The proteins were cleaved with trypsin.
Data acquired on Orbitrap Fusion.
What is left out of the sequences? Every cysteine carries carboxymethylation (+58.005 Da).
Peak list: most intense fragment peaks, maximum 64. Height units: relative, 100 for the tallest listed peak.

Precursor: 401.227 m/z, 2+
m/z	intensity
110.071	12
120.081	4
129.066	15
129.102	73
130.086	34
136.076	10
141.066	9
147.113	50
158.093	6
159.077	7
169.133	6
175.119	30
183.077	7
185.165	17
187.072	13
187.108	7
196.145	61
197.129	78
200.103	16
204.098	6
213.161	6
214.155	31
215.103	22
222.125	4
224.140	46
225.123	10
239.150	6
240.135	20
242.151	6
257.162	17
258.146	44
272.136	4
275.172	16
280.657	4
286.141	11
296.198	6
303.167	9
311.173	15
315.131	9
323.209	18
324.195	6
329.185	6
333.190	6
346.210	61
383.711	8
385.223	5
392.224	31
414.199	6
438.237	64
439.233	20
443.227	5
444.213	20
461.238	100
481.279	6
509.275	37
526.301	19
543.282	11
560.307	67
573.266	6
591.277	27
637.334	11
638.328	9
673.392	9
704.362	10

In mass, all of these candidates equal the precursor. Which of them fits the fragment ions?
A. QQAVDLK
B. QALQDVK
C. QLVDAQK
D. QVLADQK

Final answer: C, QLVDAQK. Totals of matched b and y ions: 2 for A, 3 for B, 8 for C and 4 for D.

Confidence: 99%
Peaks accounted for:
y1-H2O	129.102
y1-NH3	130.086
y1	147.113
int DA-CO	159.077
int LV-CO	185.165
int DA	187.072
int VD-CO	187.108
int AQ	200.103
int LV	213.161
a2	214.155
int VD	215.103
b2-H2O	224.140
b2-NH3	225.123
b2	242.151
y2-H2O	257.162
y2-NH3	258.146
y2	275.172
y5^2	280.657
int VDA	286.141
int DAQ	315.131
b3-H2O	323.209
b3-NH3	324.195
y3-NH3	329.185
y3	346.210
precursor-H2O^2	392.224
int VDAQ	414.199
b4-H2O	438.237
y4-H2O	443.227
y4-NH3	444.213
y4	461.238
b5-H2O	509.275
y5-NH3	543.282
y5	560.307
b6-H2O	637.334
y6	673.392